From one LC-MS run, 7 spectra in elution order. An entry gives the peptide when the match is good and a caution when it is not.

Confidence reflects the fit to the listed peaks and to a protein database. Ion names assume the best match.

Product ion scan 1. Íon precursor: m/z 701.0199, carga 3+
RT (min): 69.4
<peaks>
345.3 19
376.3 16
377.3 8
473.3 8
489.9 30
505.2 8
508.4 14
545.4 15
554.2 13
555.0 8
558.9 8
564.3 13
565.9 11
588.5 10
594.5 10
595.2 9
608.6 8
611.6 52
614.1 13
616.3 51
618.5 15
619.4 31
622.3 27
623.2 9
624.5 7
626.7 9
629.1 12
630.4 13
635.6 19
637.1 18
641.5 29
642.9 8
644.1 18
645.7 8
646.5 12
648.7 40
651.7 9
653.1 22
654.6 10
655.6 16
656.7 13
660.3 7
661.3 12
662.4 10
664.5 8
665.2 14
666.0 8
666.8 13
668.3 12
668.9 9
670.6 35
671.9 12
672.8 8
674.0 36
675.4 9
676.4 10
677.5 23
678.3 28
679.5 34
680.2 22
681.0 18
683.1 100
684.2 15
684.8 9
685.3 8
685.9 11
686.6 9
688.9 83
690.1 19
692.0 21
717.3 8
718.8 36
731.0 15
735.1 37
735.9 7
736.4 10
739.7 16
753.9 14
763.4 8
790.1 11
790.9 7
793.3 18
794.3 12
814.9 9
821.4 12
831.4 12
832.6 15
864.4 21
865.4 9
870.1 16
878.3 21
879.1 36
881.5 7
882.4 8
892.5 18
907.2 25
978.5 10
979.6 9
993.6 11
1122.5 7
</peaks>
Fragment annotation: 345.3 (y3) | 473.3 (a3) | 508.4 (y4) | 554.2 (b8^2) | 622.3 (y5) | 623.2 (y5 isotope) | 630.4 (b4) | 635.6 (y10^2) | 683.1 (b10^2) | 717.3 (b5 or y6-H2O) | 735.1 (y6) | 735.9 (y12^2) | 831.4 (b6) | 864.4 (y7) | 865.4 (y7 isotope) | 978.5 (b7) | 993.6 (y8) | 1122.5 (y9)
Rank 1: [TMT6plex]-ATVESNFEEELNYGLR at M+1 [almost certain]
Intensity explained: 20% | Taxon: Mus musculus

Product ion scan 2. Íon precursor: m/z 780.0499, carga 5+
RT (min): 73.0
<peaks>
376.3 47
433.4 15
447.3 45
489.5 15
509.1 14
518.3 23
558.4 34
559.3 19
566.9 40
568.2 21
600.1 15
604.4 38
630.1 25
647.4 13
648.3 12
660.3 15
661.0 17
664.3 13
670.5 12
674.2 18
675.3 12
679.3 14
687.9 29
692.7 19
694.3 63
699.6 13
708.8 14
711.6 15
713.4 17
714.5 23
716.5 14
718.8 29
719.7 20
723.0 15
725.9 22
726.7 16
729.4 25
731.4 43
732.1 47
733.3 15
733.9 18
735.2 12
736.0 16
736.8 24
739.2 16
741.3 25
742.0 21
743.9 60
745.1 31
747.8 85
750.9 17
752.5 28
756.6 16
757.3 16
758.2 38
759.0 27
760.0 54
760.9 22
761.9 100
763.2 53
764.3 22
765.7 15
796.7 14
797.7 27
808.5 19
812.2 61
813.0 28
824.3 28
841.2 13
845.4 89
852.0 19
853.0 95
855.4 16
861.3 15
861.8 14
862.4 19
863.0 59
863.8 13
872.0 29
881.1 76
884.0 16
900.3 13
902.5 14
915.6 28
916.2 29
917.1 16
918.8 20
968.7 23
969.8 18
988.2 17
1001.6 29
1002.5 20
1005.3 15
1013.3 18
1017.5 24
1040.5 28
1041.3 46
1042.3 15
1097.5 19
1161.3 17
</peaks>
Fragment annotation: 376.3 (y1) | 447.3 (y2) | 518.3 (y3) | 566.9 (y6^2) | 647.4 (y4) | 758.2 (y17^3) | 855.4 (b6) | 1001.6 (y14^2) | 1005.3 (b15^2) | 1161.3 (b18^2)
Rank 1: [TMT6plex]-LQESPAPEK[TMT6plex]GEVLGDALQLDTLK[TMT6plex]QEAAK[TMT6plex] at M+1 [almost certain]
Intensity explained: 10% | Taxon: Mus musculus

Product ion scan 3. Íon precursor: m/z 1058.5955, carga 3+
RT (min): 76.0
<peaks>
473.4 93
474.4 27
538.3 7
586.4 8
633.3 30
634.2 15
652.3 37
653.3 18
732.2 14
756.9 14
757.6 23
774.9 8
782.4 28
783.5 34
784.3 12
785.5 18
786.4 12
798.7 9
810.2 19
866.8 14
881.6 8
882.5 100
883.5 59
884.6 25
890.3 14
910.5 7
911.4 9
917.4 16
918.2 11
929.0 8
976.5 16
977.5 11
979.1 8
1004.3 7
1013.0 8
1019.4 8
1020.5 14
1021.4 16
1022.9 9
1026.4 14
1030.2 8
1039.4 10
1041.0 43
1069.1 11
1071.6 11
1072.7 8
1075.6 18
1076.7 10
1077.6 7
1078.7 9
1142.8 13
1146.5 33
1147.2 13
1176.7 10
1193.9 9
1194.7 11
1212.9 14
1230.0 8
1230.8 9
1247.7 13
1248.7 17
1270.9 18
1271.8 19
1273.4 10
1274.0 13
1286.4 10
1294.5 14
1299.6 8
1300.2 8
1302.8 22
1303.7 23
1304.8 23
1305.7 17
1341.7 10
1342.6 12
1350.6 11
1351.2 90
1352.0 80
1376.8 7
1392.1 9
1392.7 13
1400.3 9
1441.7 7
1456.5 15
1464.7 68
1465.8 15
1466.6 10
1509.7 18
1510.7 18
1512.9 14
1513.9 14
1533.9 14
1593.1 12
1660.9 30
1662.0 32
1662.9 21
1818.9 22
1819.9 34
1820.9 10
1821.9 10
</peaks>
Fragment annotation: 473.4 (y2) | 474.4 (y2 isotope) | 586.4 (y3) | 652.3 (b4-H2O) | 653.3 (b4-H2O isotope) | 756.9 (y12^2) | 782.4 (y5) | 783.5 (b5) | 784.3 (b5 isotope) | 882.5 (b6) | 883.5 (b6 isotope) | 910.5 (y6) | 1078.7 (b8) | 1146.5 (y19^2) | 1294.5 (b22^2) | 1299.6 (y22-H2O^2) | 1341.7 (b23-H2O^2) | 1351.2 (b23^2) | 1512.9 (y12) | 1513.9 (y12 isotope) | 1660.9 (b13) | 1662.0 (b13 isotope)
Rank 1: [TMT6plex]-TPELIVPVDPELQPSTSTEQPVIPK[TMT6plex] at M+1 [highly likely]
Intensity explained: 37% | Taxon: Mus musculus

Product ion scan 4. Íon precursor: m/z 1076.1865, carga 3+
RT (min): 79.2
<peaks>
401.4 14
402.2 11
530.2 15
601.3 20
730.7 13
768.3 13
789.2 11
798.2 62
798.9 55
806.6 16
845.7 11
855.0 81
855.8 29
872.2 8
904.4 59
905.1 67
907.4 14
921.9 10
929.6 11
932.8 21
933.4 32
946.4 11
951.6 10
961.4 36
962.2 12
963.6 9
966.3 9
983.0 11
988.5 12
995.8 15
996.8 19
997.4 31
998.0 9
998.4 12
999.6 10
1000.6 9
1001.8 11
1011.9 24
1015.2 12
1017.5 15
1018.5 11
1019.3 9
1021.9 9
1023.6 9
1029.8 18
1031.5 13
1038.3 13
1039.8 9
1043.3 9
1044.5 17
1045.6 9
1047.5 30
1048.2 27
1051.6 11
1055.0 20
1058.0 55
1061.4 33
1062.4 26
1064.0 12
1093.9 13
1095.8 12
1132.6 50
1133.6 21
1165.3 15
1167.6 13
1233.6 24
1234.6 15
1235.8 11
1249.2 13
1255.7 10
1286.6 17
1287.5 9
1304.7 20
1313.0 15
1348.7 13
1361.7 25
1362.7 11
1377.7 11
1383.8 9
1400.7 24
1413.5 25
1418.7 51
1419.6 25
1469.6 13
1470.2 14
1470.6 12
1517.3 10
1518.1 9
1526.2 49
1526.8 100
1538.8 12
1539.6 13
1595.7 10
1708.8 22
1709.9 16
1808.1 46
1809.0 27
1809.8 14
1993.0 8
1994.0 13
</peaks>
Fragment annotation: 401.4 (y3) | 601.3 (y5) | 855.0 (b14^2) | 904.4 (b15^2) | 907.4 (b7) | 933.4 (b16^2) | 946.4 (y8) | 961.4 (b17^2) | 997.4 (b18^2) | 1044.5 (y9-NH3) | 1045.6 (y9-NH3 isotope) | 1047.5 (b19^2) | 1061.4 (y9) | 1062.4 (y9 isotope) | 1132.6 (y10) | 1133.6 (y10 isotope) | 1167.6 (b9) | 1233.6 (y11) | 1234.6 (y11 isotope) | 1286.6 (y12-H2O) | 1287.5 (y12-H2O isotope) | 1304.7 (y12) | 1313.0 (b24^2) | 1348.7 (b25^2) | 1361.7 (y13) | 1362.7 (y13 isotope) | 1400.7 (y14-H2O) | 1418.7 (y14) | 1419.6 (y14 isotope) | 1469.6 (b27^2) | 1517.3 (b28-H2O^2) | 1526.2 (b28^2) | 1538.8 (b12) | 1539.6 (b12 isotope) | 1595.7 (b13) | 1708.8 (b14) | 1709.9 (b14 isotope) | 1993.0 (b18) | 1994.0 (b18 isotope)
Rank 1: [TMT6plex]-TASSETTMEEELGLVGGATADDTEAELIR at M+1 [almost certain]
Intensity explained: 45% | Taxon: Mus musculus

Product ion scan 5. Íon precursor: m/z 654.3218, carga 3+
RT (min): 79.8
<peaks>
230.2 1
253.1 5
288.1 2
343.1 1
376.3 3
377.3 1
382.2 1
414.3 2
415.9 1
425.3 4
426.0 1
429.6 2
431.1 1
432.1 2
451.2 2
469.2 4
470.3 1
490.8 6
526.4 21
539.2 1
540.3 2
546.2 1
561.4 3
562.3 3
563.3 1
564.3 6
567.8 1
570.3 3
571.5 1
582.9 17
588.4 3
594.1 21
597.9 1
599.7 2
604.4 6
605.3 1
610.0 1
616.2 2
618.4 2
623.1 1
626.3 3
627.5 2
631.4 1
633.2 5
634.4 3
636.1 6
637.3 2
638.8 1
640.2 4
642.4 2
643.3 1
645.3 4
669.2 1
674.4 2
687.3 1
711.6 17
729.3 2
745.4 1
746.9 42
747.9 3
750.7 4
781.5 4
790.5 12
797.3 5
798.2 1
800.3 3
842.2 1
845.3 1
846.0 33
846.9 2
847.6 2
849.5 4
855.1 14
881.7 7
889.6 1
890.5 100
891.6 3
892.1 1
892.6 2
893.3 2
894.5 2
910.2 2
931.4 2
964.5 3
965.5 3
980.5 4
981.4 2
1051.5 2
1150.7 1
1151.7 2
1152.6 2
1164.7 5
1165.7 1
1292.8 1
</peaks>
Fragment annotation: 253.1 (y2) | 469.2 (y4) | 470.3 (y4 isotope) | 526.4 (b8^2) | 564.3 (a3) | 582.9 (b9^2) | 711.6 (b11^2) | 746.9 (b12^2) | 781.5 (b13-H2O^2) | 790.5 (b13^2) | 797.3 (y7) | 798.2 (y7 isotope) | 846.0 (b14-H2O^2) | 849.5 (b6) | 855.1 (b14^2) | 890.5 (b15^2) | 980.5 (b7) | 1051.5 (b8) | 1164.7 (b9) | 1165.7 (b9 isotope)
Rank 1: [TMT6plex]-FQSSAVMALQEASEAY [highly likely]
Mass error: -0.8 ppm | Intensity explained: 62%

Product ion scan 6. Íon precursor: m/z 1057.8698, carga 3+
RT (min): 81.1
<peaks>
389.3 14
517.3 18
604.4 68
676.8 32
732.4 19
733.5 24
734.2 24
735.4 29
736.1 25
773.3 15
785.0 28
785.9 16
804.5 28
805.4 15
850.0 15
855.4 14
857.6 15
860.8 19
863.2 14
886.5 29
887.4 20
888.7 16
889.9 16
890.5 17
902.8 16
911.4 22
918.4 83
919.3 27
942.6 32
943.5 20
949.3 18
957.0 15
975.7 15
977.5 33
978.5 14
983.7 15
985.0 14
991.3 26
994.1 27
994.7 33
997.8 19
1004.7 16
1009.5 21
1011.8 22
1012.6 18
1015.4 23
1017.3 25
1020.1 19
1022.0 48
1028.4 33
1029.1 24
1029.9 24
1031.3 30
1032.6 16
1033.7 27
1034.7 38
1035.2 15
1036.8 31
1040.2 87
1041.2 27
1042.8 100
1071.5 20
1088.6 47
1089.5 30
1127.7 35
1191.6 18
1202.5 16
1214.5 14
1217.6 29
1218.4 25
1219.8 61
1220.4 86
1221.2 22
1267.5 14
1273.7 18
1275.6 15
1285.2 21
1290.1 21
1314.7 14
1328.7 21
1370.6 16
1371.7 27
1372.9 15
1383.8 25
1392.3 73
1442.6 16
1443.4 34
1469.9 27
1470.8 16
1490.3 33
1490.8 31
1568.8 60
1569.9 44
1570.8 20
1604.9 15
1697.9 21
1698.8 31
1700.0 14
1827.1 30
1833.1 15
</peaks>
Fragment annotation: 389.3 (y3) | 517.3 (y4) | 604.4 (y5) | 733.5 (y6) | 804.5 (y7) | 805.4 (y7 isotope) | 886.5 (b6) | 887.4 (b6 isotope) | 918.4 (y8) | 919.3 (y8 isotope) | 977.5 (b15^2) | 1033.7 (b7) | 1071.5 (y10-NH3) | 1088.6 (y10) | 1089.5 (y10 isotope) | 1217.6 (y11) | 1219.8 (b20^2) | 1370.6 (b10) | 1568.8 (b12) | 1569.9 (b12 isotope) | 1697.9 (b13)
Rank 1: [TMT6plex]-INNAMIFSSYVVEQQEGLNAESQTLR at M+1 [highly likely]
Intensity explained: 26% | Taxon: Mus musculus

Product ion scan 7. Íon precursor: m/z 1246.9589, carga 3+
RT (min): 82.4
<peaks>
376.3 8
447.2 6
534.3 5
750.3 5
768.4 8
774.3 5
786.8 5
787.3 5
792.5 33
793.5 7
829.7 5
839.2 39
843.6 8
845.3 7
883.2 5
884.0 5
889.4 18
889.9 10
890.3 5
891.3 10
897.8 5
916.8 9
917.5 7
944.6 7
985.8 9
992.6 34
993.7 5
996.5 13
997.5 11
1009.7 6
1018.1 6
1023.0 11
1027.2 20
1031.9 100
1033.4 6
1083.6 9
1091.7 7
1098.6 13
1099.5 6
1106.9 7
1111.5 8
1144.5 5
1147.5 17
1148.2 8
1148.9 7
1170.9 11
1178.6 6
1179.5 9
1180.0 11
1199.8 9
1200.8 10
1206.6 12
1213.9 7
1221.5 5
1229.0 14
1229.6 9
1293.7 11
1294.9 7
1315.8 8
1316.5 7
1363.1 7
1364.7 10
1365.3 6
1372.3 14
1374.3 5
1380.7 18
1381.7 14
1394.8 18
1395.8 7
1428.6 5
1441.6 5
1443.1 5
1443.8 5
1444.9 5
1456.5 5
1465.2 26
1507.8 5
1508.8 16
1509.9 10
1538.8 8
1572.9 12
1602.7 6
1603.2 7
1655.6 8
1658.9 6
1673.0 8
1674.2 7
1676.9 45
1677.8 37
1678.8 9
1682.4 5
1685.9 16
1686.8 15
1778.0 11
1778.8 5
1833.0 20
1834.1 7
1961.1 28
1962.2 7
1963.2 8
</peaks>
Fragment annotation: 376.3 (y1) | 447.2 (y2) | 534.3 (y3) | 768.4 (b5) | 792.5 (y5) | 793.5 (y5 isotope) | 839.2 (y15^2) | 889.4 (y16^2) | 944.6 (y17-H2O^2) | 992.6 (y7) | 993.7 (y7 isotope) | 996.5 (b7) | 1018.1 (y18-H2O^2) | 1023.0 (b16-H2O^2) | 1027.2 (y18^2) | 1031.9 (b16^2) | 1083.6 (y19^2 or a8) | 1091.7 (y8) | 1111.5 (b8) | 1144.5 (b19^2) | 1148.2 (y20^2) | 1178.6 (y9) | 1180.0 (b20^2) | 1293.7 (y10) | 1294.9 (y10 isotope) | 1315.8 (b23-H2O^2 or b10) | 1363.1 (y24-H2O^2) | 1365.3 (b24-H2O^2) | 1372.3 (y24^2) | 1374.3 (b24^2) | 1380.7 (y11) | 1381.7 (y11 isotope) | 1465.2 (b26-H2O^2) | 1508.8 (y13) | 1509.9 (y13 isotope) | 1538.8 (b27^2) | 1603.2 (b28^2) | 1676.9 (y15) | 1677.8 (y15 isotope) | 1682.4 (b30^2) | 1778.0 (y16) | 1778.8 (y16 isotope)
Rank 1: [TMT6plex]-AQPLEDLDGFQ[Deamidated]ELFQTPAGASDSVTVEESAK[TMT6plex] [about even] or [TMT6plex]-AQPLEDLDGFQELFQ[Deamidated]TPAGASDSVTVEESAK[TMT6plex] [less likely]
Taxon: Mus musculus

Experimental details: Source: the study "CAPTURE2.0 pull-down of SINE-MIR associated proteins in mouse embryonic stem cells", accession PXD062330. In terms of species, the sample is from Mus musculus. The study asks which proteins associate with MIR (a SINE transposable element family) in mouse embryonic stem cells. Cell lines expressing biotinylated dCas9 with MIR-targeting sgRNAs were used for CAPTURE2.0 biotin pull-down, and the captured proteins were quantified by TMT-labelled mass spectrometry, with the conditions multiplexed in one run. For digestion, trypsin was used. The measurements used Orbitrap Eclipse as the mass spectrometer and CID for fragmentation. The fragment scans are low resolution (about ±0.5 m/z).